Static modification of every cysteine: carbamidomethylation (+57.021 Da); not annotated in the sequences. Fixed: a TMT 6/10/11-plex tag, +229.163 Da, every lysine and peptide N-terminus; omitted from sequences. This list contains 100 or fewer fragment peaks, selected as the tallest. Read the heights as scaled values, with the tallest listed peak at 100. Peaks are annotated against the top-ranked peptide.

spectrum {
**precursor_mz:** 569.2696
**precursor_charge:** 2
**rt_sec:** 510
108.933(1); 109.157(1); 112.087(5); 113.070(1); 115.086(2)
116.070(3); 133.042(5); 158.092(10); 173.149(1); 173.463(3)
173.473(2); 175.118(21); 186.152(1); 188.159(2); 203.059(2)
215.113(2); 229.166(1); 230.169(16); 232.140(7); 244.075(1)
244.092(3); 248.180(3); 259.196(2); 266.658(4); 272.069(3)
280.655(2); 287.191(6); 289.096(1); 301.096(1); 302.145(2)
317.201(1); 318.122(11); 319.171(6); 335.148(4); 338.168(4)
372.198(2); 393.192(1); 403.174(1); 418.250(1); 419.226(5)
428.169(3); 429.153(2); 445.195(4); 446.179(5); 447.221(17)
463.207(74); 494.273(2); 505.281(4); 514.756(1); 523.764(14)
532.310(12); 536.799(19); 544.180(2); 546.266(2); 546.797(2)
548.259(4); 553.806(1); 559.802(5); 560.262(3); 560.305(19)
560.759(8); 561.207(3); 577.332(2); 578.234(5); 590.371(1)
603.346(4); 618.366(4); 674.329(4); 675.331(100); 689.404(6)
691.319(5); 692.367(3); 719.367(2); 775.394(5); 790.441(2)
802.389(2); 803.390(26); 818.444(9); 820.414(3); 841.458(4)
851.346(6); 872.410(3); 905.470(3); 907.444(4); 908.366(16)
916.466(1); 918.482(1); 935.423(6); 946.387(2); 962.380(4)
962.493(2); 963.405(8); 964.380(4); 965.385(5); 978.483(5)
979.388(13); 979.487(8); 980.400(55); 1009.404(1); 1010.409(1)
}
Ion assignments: 112.087 is immonium R-NH3 | 133.042 is immonium C(cam) | 158.092 is y1-NH3 | 175.118 is y1 | 230.169 is cleaved tag | 244.092 is internal-DQ | 259.196 is a1 | 287.191 is b1 | 289.096 is internal-QC | 318.122 is y2-NH3 | 335.148 is y2 | 419.226 is a2 | 445.195 is y3-H2O | 446.179 is y3-NH3 | 447.221 is b2 | 463.207 is y3 | 532.310 is a3 | 560.262 is prec-H2O++ | 560.305 is b3 | 560.759 is prec-NH3++ | 561.207 is y4-NH3 | 578.234 is y4 | 675.331 is b4 | 691.319 is y5 | 775.394 is a5 | 803.390 is b5 | 851.346 is y6 | 946.387 is b6-NH3
Assignment: GCIDQCR, secure, 99%
Chemical formula: C41[13C]4H77N14[15N]O15S2 | Theoretical neutral mass: 1136.5270 Da | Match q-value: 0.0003 | Protein's organism: Chaetomium thermophilum | Precursor neutral mass: 1136.525 Da
Looks chimeric with: STSIAESGR [z=2] - 232.140 is y2 | 319.171 is y3 | 418.250 is b2 | 505.281 is b3 | 618.366 is b4 | 689.404 is b5 | 719.367 is y7 | 818.444 is b6 | 820.414 is y8 | 905.470 is b7 | 962.493 is b8

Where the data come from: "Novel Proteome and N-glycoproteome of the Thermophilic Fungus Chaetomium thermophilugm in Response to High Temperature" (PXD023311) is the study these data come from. This sample is of Thermochaetoides thermophila origin. Recorded for this sample: strain: CGMCC 3.17990; material: mycelium; medium: CCM medium; time: 3 days growth; temperature: 30, 50 and 55 °C mixed in one TMT set; fraction: 11. The proteins were cleaved with trypsin. Instrument: Q Exactive Plus; fragmentation: HCD.